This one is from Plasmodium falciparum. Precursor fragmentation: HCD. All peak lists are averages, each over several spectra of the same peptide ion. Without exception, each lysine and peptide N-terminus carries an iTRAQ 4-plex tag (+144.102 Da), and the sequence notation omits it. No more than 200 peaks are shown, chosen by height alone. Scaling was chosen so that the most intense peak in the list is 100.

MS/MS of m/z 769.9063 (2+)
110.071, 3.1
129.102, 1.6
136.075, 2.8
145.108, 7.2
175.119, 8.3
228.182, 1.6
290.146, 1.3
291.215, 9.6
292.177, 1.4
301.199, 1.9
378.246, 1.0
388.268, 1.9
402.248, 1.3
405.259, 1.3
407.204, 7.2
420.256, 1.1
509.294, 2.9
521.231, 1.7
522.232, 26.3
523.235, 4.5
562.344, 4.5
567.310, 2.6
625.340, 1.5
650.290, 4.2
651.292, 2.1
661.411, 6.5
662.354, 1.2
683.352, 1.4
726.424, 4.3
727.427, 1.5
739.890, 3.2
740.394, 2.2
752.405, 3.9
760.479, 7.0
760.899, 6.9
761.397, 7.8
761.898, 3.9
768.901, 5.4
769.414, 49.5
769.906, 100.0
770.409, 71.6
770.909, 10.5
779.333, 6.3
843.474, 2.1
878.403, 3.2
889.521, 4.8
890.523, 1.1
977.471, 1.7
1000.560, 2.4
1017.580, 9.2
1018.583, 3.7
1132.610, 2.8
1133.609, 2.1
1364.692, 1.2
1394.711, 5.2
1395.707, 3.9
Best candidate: FDDQEVVKDR
ID confidence: secure, 99%
Formula: C61[13C]6H107N17[15N]2O22 | Explained intensity: 74% | Bond coverage: 9 of 9 | Order not shown by the fragments: none
What each peak is: cleaved tag = 145.108, y1 = 175.119, y2 = 290.146, b1 = 292.177, b2 = 407.204, y7^2 = 509.294, b3 = 522.232, b3 isotope = 523.235, y3 = 562.344, b8^2 = 625.340, b4 = 650.290, b4 isotope = 651.292, y4 = 661.411, y5 = 760.479, prec-H2O^2 = 760.899, prec-NH3^2 = 761.397, prec-NH3^2 isotope = 761.898, prec^2 = 769.906, prec^2 isotope = 770.409, prec^2 2nd isotope = 770.909, b5 = 779.333, b6 = 878.403, y6 = 889.521, y6 isotope = 890.523, b7 = 977.471, y7-NH3 = 1000.560, y7 = 1017.580, y7 isotope = 1018.583, y8 = 1132.610, y8 isotope = 1133.609, b9 = 1364.692